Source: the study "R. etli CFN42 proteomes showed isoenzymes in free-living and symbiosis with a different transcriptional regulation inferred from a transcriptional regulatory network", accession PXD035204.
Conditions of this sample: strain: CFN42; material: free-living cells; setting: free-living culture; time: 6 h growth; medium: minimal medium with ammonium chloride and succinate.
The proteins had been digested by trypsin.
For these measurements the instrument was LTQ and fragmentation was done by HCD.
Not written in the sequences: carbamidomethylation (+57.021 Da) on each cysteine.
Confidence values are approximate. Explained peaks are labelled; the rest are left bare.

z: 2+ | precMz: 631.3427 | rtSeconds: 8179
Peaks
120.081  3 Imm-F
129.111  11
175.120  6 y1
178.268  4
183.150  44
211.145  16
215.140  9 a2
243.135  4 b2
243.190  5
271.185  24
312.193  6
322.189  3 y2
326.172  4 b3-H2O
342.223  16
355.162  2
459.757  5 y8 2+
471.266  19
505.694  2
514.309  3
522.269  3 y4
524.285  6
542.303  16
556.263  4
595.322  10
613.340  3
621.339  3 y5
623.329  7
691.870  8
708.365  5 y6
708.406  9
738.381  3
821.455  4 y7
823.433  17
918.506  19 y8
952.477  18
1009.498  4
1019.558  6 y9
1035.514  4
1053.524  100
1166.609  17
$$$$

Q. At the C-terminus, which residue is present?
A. Arginine, written R.

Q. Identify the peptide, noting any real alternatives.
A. EITPLSVAEFR [0.99]

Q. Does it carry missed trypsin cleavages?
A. None.